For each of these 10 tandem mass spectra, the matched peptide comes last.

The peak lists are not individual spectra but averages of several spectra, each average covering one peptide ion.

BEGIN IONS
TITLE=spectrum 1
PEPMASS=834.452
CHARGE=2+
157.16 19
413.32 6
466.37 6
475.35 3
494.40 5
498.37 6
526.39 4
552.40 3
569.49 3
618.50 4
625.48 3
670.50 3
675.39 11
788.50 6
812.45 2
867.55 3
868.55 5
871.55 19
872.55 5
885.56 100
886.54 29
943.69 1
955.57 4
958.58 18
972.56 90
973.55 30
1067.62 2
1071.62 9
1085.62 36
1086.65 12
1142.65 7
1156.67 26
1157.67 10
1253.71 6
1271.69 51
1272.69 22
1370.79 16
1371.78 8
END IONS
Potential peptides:
1) ALLVDALSPLGDDNVR: confident
Chemical formula: C72H122N20O25
Theoretical neutral mass: 1666.8890 Da
Stretches of unproven order: A1-L3, D12-R16
Peaks accounted for:
mz,ion
157.16,a2 or y1-H2O
494.40,b5-H2O
618.50,y5
675.39,y6
788.50,y7
867.55,y8-H2O
868.55,y8-NH3
885.56,y8
886.54,y8 M+1
955.57,y9-NH3
972.56,y9
973.55,y9 M+1
1067.62,y10-H2O
1085.62,y10
1086.65,y10 M+1
1156.67,y11
1157.67,y11 M+1
1253.71,y12-H2O
1271.69,y12
1272.69,y12 M+1
1370.79,y13
1371.78,y13 M+1

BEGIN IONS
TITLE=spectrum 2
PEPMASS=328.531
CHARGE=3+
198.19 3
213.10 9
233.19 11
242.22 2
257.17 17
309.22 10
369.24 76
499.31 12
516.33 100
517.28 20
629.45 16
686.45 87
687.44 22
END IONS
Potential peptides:
1) ALIGLFHGR: confident
Chemical formula: C46H74N14O10
Theoretical neutral mass: 982.5712 Da
Stretches of unproven order: A1-I3, H7-R9
Peaks accounted for:
mz,ion
369.24,y3
499.31,y4-NH3
516.33,y4
517.28,y4 M+1
629.45,y5
686.45,y6
687.44,y6 M+1

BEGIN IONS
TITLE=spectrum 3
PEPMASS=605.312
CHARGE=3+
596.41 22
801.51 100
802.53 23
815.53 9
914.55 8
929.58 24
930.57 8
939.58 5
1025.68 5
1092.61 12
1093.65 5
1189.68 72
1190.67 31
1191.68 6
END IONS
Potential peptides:
1) DGEIPIPYKPDVDVEK: probable
Chemical formula: C82H128N18O28
Theoretical neutral mass: 1812.9145 Da
Stretches of unproven order: D1-I6, P10-K16
Peaks accounted for:
mz,ion
801.51,y7
802.53,y7 M+1
929.58,y8
930.57,y8 M+1
1092.61,y9
1189.68,y10
1190.67,y10 M+1

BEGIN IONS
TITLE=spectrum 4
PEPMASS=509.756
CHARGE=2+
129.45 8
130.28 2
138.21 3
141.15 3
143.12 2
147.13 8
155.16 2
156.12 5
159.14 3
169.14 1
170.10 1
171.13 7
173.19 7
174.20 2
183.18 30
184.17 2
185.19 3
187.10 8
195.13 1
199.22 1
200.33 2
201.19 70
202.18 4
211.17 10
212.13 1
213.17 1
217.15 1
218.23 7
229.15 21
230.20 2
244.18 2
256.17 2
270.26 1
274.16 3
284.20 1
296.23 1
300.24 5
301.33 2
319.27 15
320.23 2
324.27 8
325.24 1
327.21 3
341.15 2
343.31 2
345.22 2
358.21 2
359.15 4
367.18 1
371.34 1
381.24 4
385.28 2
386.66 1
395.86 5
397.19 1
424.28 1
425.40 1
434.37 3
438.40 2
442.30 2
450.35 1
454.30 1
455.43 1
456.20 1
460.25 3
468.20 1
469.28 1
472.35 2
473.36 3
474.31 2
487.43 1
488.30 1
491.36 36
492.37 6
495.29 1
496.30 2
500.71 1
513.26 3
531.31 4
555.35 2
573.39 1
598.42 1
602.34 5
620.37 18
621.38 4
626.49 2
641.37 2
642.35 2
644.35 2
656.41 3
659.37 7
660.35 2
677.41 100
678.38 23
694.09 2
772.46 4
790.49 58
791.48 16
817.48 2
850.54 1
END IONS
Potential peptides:
1) EVLGEGDTAK: confident
Chemical formula: C42H71N11O18
Theoretical neutral mass: 1017.4979 Da
Stretches of unproven order: E1-V2
Peaks accounted for:
mz,ion
147.13,y1
201.19,a2
211.17,b2-H2O
218.23,y2
229.15,b2
319.27,y3
324.27,b3-H2O
381.24,b4-H2O
395.86,y8^2
434.37,y4
473.36,y5-H2O
491.36,y5
492.37,y5 M+1
602.34,y6-H2O
620.37,y6
621.38,y6 M+1
659.37,y7-H2O
677.41,y7
678.38,y7 M+1
772.46,y8-H2O
790.49,y8
791.48,y8 M+1

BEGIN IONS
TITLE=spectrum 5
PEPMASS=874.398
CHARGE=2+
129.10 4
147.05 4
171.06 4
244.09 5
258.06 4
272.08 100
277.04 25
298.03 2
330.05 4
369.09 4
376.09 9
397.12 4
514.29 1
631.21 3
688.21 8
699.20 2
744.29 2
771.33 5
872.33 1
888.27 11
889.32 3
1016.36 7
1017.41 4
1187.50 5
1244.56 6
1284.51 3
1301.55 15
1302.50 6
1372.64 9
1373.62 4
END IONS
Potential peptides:
1) EFVAGGGNGALSGEDDPR: confident
Chemical formula: C72H110N22O29
Theoretical neutral mass: 1746.7809 Da
Stretches of unproven order: E1-F2, G7-N8, G9-A10, L11-S12, E14-D16, P17-R18
Peaks accounted for:
mz,ion
272.08,y2
277.04,b2
369.09,y3-H2O
376.09,b3
631.21,y5
688.21,y6
771.33,b9-H2O
888.27,y8
889.32,y8 M+1
1016.36,y10
1017.41,y10 M+1
1187.50,y12
1244.56,y13
1284.51,y14-NH3
1301.55,y14
1302.50,y14 M+1
1372.64,y15
1373.62,y15 M+1

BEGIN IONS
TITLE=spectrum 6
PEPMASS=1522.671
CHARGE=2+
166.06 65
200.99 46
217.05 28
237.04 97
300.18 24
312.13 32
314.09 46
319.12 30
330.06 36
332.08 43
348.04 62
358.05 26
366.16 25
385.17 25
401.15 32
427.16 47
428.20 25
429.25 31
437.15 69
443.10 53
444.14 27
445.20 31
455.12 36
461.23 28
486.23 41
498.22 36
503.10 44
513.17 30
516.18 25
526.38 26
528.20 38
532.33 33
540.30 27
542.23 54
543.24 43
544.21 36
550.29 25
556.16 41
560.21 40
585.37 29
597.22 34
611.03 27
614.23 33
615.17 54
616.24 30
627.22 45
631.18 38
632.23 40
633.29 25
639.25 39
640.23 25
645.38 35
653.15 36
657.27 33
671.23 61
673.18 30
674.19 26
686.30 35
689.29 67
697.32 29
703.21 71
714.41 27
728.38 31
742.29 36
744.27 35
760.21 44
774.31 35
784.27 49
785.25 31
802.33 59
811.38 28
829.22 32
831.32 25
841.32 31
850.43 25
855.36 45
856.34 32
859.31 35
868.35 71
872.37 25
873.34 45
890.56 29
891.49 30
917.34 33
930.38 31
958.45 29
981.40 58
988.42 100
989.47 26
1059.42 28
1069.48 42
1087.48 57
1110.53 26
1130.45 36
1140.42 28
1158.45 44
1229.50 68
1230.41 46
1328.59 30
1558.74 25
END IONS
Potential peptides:
1) EVEDSELADVAAVSAGNNYEIGNM(ox)IAEAM(ox): confident
Chemical formula: C125H198N32O52S2
Theoretical neutral mass: 3043.3274 Da
Stretches of unproven order: E1-E3, D4-S5, S14-A15, G16-Y19
Peaks accounted for:
mz,ion
166.06,y1
237.04,y2
330.06,a3
358.05,b3
366.16,y3
437.15,y4
455.12,b4-H2O
542.23,b5-H2O
550.29,y5
560.21,b5
671.23,b6-H2O
689.29,b6
697.32,y6
784.27,b7-H2O
785.25,b7-H2O M+1
802.33,b7
811.38,y7
855.36,b8-H2O
856.34,b8-H2O M+1
868.35,y8
873.34,b8
981.40,y9
988.42,b9
989.47,b9 M+1
1059.42,a10
1069.48,b10-H2O
1087.48,b10
1110.53,y10
1140.42,b11-H2O
1158.45,b11
1229.50,b12
1230.41,b12 M+1
1328.59,b13
1558.74,y14

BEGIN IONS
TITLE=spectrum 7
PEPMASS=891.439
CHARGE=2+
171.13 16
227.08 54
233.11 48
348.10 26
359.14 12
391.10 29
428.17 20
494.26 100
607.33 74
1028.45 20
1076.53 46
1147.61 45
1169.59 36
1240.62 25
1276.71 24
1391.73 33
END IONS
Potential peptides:
1) DQFDEANNQIIFSLK: probable
Chemical formula: C79H120N20O27
Theoretical neutral mass: 1780.8632 Da
Stretches of unproven order: D1-F3, N7-I10, F12-K15
Peaks accounted for:
mz,ion
227.08,b2-NH3
391.10,b3
494.26,y4
607.33,y5
1076.53,y9
1147.61,y10
1276.71,y11
1391.73,y12

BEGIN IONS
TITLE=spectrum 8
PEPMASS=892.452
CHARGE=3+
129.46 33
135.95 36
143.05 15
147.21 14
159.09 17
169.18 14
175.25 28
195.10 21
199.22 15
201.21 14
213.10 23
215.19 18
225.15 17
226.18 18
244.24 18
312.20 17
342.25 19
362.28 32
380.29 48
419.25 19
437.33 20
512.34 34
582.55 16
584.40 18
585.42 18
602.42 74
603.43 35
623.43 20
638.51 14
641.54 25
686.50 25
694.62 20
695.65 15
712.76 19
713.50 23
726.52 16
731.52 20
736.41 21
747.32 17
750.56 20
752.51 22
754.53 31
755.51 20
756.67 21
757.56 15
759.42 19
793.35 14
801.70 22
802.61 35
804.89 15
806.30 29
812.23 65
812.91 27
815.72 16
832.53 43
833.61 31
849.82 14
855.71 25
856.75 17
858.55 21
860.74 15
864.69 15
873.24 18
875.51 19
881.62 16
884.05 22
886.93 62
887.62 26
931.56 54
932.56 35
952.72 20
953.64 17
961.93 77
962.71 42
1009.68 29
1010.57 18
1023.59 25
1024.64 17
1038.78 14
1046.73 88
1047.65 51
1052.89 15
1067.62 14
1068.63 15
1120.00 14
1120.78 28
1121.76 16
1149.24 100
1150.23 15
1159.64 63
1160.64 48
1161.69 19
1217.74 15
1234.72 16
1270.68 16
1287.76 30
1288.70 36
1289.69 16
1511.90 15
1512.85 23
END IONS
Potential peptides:
1) ELHGFGLPDVVSHQLDVTEPTSAAR: confident
Chemical formula: C117H183N33O39
Theoretical neutral mass: 2674.3351 Da
Stretches of unproven order: E1-L2, G6-L7, P8-D9, S12-H13, P20-A24
Peaks accounted for:
mz,ion
175.25,y1
215.19,a2
362.28,b3-H2O
380.29,b3
419.25,b4-H2O
437.33,b4
584.40,b5
602.42,y6
603.43,y6 M+1
623.43,b6-H2O
641.54,b6 or y18^3
726.52,a7
731.52,y7
754.53,b7
756.67,y14^2
812.23,y23^3
815.72,b15^2
832.53,y8
855.71,y16^2
873.24,b16^2
886.93,precursor-H2O^3
931.56,y9
932.56,y9 M+1
961.93,y18^2
1046.73,y20^2 or y10
1159.64,y11
1160.64,y11 M+1
1270.68,y12-NH3
1287.76,y12
1511.90,y14

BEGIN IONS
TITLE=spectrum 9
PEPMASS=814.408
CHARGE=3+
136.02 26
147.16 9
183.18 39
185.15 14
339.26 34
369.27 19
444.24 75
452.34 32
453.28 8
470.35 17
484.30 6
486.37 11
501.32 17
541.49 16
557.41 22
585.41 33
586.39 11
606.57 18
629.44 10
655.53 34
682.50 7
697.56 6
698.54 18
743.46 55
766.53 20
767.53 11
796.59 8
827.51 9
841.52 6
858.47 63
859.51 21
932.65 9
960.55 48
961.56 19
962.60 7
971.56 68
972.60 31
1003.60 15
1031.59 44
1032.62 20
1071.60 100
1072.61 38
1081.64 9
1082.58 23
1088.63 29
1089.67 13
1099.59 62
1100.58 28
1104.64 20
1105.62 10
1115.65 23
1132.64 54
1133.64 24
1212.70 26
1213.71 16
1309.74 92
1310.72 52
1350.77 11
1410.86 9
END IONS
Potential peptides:
1) DRVVDLDFATPLQLDNQYYR: confident
Chemical formula: C109H165N29O35
Theoretical neutral mass: 2440.2023 Da
Stretches of unproven order: D1-V4, D7-F8, Y18-R20
Peaks accounted for:
mz,ion
136.02,imm. Y
452.34,b4-H2O
470.35,b4
484.30,y3-NH3
486.37,y7^2
501.32,y3
557.41,a5
585.41,b5
586.39,b5 M+1
606.57,b11-H2O^2
629.44,y4
655.53,y10^2
698.54,b6
743.46,y5
858.47,y6
859.51,y6 M+1
960.55,b8
961.56,b8 M+1
971.56,y7
972.60,y7 M+1
1003.60,a9
1031.59,b9
1032.62,b9 M+1
1081.64,y8-H2O
1082.58,y8-NH3
1099.59,y8
1100.58,y8 M+1
1115.65,b10-NH3
1132.64,b10
1133.64,b10 M+1
1212.70,y9
1213.71,y9 M+1
1309.74,y10
1310.72,y10 M+1
1410.86,y11

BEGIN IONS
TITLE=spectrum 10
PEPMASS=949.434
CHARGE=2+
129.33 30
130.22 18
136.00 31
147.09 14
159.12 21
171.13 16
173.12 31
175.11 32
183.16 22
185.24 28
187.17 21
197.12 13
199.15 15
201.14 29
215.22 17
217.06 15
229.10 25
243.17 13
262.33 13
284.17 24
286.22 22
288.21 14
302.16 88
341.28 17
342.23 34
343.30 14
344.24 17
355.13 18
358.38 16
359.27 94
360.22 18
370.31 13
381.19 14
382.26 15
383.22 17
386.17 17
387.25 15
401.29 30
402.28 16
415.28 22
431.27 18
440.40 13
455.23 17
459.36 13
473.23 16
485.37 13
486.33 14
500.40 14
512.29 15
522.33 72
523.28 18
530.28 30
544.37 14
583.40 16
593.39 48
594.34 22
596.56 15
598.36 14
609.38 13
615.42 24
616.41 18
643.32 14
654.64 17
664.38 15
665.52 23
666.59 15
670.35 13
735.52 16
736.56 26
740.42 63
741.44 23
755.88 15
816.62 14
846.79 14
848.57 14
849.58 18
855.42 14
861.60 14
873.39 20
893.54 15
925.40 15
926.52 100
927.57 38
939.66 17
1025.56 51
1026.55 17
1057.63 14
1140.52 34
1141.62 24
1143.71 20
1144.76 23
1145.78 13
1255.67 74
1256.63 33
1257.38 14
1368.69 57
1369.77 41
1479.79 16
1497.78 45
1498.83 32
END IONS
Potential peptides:
1) DGEVELDDVWFAYPSR: confident
Chemical formula: C86H120N20O29
Theoretical neutral mass: 1896.8530 Da
Stretches of unproven order: D1-G2
Peaks accounted for:
mz,ion
136.00,imm. Y
159.12,imm. W
173.12,b2
175.11,y1
262.33,y2
284.17,b3-H2O
302.16,b3
341.28,y3-H2O
342.23,y3-NH3
359.27,y3
360.22,y3 M+1
383.22,b4-H2O
401.29,b4
512.29,b5-H2O
522.33,y4
523.28,y4 M+1
530.28,b5
593.39,y5
594.34,y5 M+1
615.42,a6
643.32,b6
740.42,y6
741.44,y6 M+1
855.42,b8-H2O
873.39,b8
926.52,y7
927.57,y7 M+1
1025.56,y8
1026.55,y8 M+1
1140.52,y9
1141.62,y9 M+1
1255.67,y10
1256.63,y10 M+1
1368.69,y11
1369.77,y11 M+1
1479.79,y12-H2O
1497.78,y12
1498.83,y12 M+1

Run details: The sample analysed here came from Zea mays. Fragmentation = HCD. Fragment masses are of low resolution, good to about 0.5 m/z.